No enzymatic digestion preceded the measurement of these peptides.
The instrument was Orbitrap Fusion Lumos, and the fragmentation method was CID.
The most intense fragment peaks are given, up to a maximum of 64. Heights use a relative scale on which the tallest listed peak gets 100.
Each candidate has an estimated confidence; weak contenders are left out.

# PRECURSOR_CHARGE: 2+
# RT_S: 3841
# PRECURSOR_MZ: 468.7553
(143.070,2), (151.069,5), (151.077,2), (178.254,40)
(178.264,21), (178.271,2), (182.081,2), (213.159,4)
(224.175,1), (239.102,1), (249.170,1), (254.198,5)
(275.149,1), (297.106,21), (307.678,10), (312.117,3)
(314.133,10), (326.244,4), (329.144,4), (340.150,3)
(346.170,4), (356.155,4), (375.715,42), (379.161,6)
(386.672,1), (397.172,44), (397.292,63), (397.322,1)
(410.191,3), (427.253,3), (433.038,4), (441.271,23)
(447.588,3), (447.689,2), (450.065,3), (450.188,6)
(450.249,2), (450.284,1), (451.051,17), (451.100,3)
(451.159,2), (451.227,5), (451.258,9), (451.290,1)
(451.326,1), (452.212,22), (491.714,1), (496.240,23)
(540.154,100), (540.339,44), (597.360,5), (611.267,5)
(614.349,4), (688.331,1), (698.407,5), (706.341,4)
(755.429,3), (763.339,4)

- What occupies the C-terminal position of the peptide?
  Residue: tyrosine (Y).

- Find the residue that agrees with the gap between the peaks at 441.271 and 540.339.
  Difference 99.068, in line with valine (V) (residue mass 99.068).

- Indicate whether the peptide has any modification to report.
  No, none.

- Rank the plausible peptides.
  VLIDVGTGY (prob. 0.99)

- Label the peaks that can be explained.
  y1 = 182.081, y2 = 239.102, y3 = 340.150, y4 = 397.172, y5 = 496.240, y6 = 611.267, b2 = 213.159, b3 = 326.244, b4 = 441.271, b5 = 540.339, b6 = 597.360, b7 = 698.407, b8 = 755.429, y4-H2O = 379.161, y7-H2O = 706.341

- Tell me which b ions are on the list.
  b2, b3, b4, b5, b6, b7 and b8.